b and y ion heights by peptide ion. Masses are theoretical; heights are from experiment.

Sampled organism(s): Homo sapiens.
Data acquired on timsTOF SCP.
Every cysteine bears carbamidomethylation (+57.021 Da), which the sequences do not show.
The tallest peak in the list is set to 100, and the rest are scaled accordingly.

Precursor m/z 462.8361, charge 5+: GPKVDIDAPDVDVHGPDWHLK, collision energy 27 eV
mz=292.171 int=81 y4++
mz=363.195 int=65 b7++
mz=382.245 int=92 b4
mz=398.211 int=49 y6++
mz=426.722 int=83 y7++
mz=495.251 int=75 y8++
mz=497.272 int=61 b5
mz=544.785 int=100 y9++
mz=583.335 int=39 y4
mz=602.299 int=67 y10++
mz=610.356 int=75 b6
mz=651.833 int=63 y11++
mz=698.362 int=46 y5
mz=709.347 int=58 y12++
mz=725.383 int=51 b7
mz=758.376 int=42 b15++
mz=795.415 int=56 y6
mz=796.420 int=39 b8
mz=852.436 int=47 y7
mz=989.495 int=43 y8

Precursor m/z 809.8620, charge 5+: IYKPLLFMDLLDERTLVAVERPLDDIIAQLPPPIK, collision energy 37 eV
mz=332.723 int=23 y6++
mz=357.250 int=93 y3
mz=405.250 int=46 b3
mz=454.302 int=76 y4
mz=551.355 int=100 y5
mz=664.439 int=19 y6
mz=792.498 int=43 y7
mz=863.535 int=32 y8
mz=875.539 int=66 b7
mz=976.619 int=19 y9
mz=1006.579 int=93 b8

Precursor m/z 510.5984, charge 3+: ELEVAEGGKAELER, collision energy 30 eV
mz=243.134 int=31 b2
mz=304.162 int=25 y2
mz=372.177 int=27 b3
mz=373.214 int=10 y6++
mz=401.725 int=31 y7++
mz=417.246 int=19 y3
mz=430.235 int=100 y8++
mz=471.245 int=31 b4
mz=494.757 int=59 y9++
mz=530.275 int=83 y10++
mz=542.282 int=22 b5
mz=546.288 int=64 y4
mz=579.809 int=88 y11++
mz=617.325 int=83 y5
mz=644.331 int=25 y12++
mz=671.325 int=17 b6
mz=700.873 int=30 y13++
mz=728.346 int=28 b7
mz=745.420 int=14 y6
mz=802.442 int=19 y7
mz=859.463 int=8 y8
mz=988.506 int=16 y9
mz=1059.543 int=32 y10

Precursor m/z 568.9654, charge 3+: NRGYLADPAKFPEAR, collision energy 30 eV
mz=458.256 int=94 y8++
mz=472.251 int=71 y4
mz=491.236 int=63 b4
mz=604.320 int=33 b5
mz=617.322 int=74 b11++
mz=619.320 int=100 y5
mz=675.357 int=32 b6
mz=717.872 int=52 y13++
mz=747.415 int=22 y6
mz=790.384 int=86 b7
mz=915.505 int=94 y8
mz=958.474 int=53 b9

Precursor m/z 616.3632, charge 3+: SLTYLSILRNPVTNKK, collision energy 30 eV
mz=201.123 int=57 b2
mz=302.171 int=33 b3
mz=389.251 int=45 y3
mz=465.234 int=38 b4
mz=490.298 int=31 y4
mz=535.327 int=36 y9++
mz=578.318 int=26 b5
mz=591.870 int=33 y10++
mz=635.385 int=100 y11++
mz=686.420 int=34 y6
mz=691.928 int=41 y12++
mz=773.459 int=62 y13++
mz=800.462 int=19 y7
mz=823.983 int=39 y14++
mz=956.564 int=36 y8

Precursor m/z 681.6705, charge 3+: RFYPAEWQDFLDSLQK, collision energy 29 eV
mz=318.169 int=50 b5++
mz=352.203 int=72 y6++
mz=382.690 int=87 b6++
mz=388.255 int=69 y3
mz=467.240 int=66 b3
mz=475.287 int=65 y4
mz=475.730 int=93 b7++
mz=539.759 int=93 b8++
mz=547.280 int=71 y9++
mz=564.293 int=47 b4
mz=590.314 int=50 y5
mz=597.272 int=27 b9++
mz=635.330 int=65 b5
mz=640.320 int=64 y10++
mz=703.398 int=66 y6
mz=704.841 int=72 y11++
mz=727.349 int=87 b11++
mz=764.373 int=78 b6
mz=788.886 int=100 y13++
mz=850.467 int=45 y7
mz=950.452 int=21 b7
mz=965.494 int=79 y8
mz=1093.552 int=54 y9
mz=1193.537 int=63 b9
mz=1279.632 int=58 y10
mz=1340.606 int=43 b10